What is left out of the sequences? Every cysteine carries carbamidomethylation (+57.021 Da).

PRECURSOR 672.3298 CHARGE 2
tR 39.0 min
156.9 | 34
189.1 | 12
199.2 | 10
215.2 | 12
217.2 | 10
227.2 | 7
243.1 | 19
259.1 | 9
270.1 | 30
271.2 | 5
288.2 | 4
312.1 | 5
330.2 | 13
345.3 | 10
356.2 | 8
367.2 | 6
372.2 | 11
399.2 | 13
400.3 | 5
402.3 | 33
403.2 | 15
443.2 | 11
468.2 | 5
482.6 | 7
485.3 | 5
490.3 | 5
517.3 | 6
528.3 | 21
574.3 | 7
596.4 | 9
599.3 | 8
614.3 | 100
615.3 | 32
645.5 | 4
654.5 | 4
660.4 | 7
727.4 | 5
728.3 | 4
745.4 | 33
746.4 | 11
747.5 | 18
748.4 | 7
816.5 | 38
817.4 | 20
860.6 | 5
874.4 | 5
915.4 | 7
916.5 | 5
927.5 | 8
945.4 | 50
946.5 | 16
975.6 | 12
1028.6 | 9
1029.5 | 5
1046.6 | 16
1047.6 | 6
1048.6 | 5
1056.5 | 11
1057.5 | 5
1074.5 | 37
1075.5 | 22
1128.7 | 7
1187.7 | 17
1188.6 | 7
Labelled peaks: 345.3 -> y3, 402.3 -> y4, 517.3 -> y5, 614.3 -> y6, 745.4 -> y7, 816.5 -> y8, 945.4 -> y9, 1074.5 -> y10, 1187.7 -> y11, 156.9 -> b1, 270.1 -> b2, 399.2 -> b3, 528.3 -> b4, 599.3 -> b5, 596.4 -> y6-H2O, 727.4 -> y7-H2O, 927.5 -> y9-H2O, 1056.5 -> y10-H2O, 615.3 -> y6 M+1, 746.4 -> y7 M+1, 817.4 -> y8 M+1, 946.5 -> y9 M+1, 1075.5 -> y10 M+1, 1188.6 -> y11 M+1
Top hit: (+43.01)-LLEEAMPDGPTK, probability 0.85
Molecular formula: C57H94N14O21S
Residues whose order the peaks leave open: P10-K12

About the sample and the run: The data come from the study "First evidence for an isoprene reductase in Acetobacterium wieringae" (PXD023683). Sample details: organism: enrichment culture (Acetobacterium wieringae and Comamonas sp.); material: cells; medium: H2/bicarbonate minimal medium; treatment: isoprene; time: 10 days. Enzyme: trypsin. Measured on Orbitrap Fusion Lumos (HCD). Fragments were measured at unit resolution, so match them within 0.5 m/z.